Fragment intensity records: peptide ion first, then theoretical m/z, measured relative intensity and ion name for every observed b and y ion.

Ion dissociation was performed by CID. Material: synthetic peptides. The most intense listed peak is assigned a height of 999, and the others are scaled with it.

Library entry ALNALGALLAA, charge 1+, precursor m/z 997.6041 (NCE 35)
611.351 30 b7
724.435 230 b8
837.519 579 b9
908.556 999 b10

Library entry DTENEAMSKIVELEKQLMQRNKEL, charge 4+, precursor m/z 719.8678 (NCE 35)
429.912 22 y10+++
460.167 22 b4
510.620 65 y12+++
553.635 65 y13+++
580.316 43 y9++
586.657 87 y14+++
589.210 109 b5
624.352 87 y15+++
644.364 152 y10++
659.383 22 y5
660.247 43 b6
667.050 109 y16+++
674.308 43 b12++
696.061 65 y17+++
708.885 65 y11++
740.029 130 b19+++
765.427 174 y12++
787.442 43 y6
792.063 22 b20+++
795.372 109 b14++
806.435 261 y20+++
829.948 369 y13++
844.449 999 y21+++
872.776 239 b22+++
878.320 22 b8
879.483 391 y14++
915.790 65 b23+++
918.483 43 y7
921.146 87 y23+++
923.449 43 b16++
936.025 174 y15++
1006.415 43 b9
1043.588 87 y17++
1109.540 43 b19++
1119.499 43 b10
1144.627 43 y19++

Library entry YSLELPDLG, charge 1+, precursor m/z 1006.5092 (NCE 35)
364.187 10 b3
401.203 490 y4
493.229 50 b4
514.287 130 y5
606.313 310 b5
643.330 20 y6
703.366 30 b6
756.414 30 y7
818.393 190 b7
931.477 999 b8

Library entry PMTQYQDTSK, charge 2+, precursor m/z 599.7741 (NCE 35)
229.101 140 b2
234.145 20 y2
330.148 70 b3
335.193 150 y3
450.219 90 y4
458.207 80 b4
485.727 30 y8++
551.248 110 y9++
578.278 180 y5
621.270 60 b5
741.341 330 y6
749.329 40 b6
864.356 220 b7
869.400 170 y7
970.448 999 y8
1052.435 40 b9
1101.488 100 y9

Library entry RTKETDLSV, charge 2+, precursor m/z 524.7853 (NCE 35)
205.118 208 y2
258.156 39 b2
308.674 65 b5++
318.202 78 y3
366.188 169 b6++
386.251 182 b3
396.211 65 y7++
422.730 895 b7++
433.229 39 y4
446.735 65 y8++
466.246 999 b8++
515.294 986 b4
616.341 117 b5
731.368 454 b6
791.415 26 y7
844.452 584 b7
892.462 26 y8
931.484 65 b8

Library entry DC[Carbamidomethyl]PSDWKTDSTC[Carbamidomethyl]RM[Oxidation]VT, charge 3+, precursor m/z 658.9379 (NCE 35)
276.065 80 b2
647.256 20 b11++
700.818 30 y11++
801.848 20 y13++
850.374 999 y14++
928.374 60 b15++